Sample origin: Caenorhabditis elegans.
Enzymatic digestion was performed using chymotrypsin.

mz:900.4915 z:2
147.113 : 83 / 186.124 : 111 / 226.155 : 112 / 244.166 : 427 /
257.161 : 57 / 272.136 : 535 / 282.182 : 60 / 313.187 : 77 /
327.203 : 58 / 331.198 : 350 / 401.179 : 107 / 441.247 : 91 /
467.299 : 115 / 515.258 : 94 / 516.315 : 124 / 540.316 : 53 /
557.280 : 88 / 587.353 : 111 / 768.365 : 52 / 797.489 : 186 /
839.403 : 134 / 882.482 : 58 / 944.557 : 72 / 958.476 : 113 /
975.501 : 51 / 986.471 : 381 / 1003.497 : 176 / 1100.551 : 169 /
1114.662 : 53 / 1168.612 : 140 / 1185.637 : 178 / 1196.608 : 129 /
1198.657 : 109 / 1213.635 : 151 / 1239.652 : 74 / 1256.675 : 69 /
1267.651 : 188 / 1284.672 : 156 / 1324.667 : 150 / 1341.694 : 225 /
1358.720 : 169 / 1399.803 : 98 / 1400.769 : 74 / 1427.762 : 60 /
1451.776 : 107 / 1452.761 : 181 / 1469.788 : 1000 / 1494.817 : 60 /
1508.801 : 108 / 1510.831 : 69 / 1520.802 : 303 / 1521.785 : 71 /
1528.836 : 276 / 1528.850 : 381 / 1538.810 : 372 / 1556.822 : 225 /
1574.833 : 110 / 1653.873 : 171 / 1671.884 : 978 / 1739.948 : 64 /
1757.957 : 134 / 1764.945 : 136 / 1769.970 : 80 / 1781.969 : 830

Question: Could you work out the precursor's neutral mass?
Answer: Computed: 1798.968 Da. Method: (m/z − 1.00728) × 2.

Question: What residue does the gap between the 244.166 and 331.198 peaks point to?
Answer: The two peaks differ by 87.032; this matches serine (S), residue mass 87.032.

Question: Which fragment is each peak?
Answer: [(147.113, "y1"), (186.124, "internal GK"), (226.155, "y2-H2O"), (244.166, "y2"), (257.161, "internal AGK"), (272.136, "b2"), (282.182, "internal PIA"), (313.187, "y3-H2O"), (331.198, "y3"), (401.179, "b3"), (467.299, "internal PIAGK"), (516.315, "y5"), (557.280, "b4"), (587.353, "y6"), (768.365, "b6-NH3"), (797.489, "y8"), (839.403, "b7-NH3"), (944.557, "y9"), (975.501, "a8"), (986.471, "b8-NH3"), (1003.497, "b8"), (1100.551, "b9"), (1114.662, "y11"), (1185.637, "a10"), (1196.608, "b10-NH3"), (1213.635, "b10"), (1256.675, "a11"), (1267.651, "b11-NH3"), (1284.672, "b11"), (1324.667, "b12-NH3"), (1341.694, "b12"), (1399.803, "y13"), (1451.776, "b13-H2O"), (1452.761, "b13-NH3"), (1469.788, "b13"), (1510.831, "y14-H2O"), (1528.850, "y14"), (1538.810, "b14-H2O"), (1556.822, "b14"), (1653.873, "b15")]

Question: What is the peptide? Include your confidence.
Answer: {"RDEREVAFPIAGKSPK": "high"}

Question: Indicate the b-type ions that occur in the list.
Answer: b2, b3, b4, b8, b9, b10, b11, b12, b13, b14 and b15.

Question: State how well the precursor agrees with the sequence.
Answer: That is an error of -0.3 ppm, since the calculated m/z is 900.4918.

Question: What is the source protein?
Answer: Acetyl-CoA hydrolase (acer-1, Q18599), residues 24 to 39.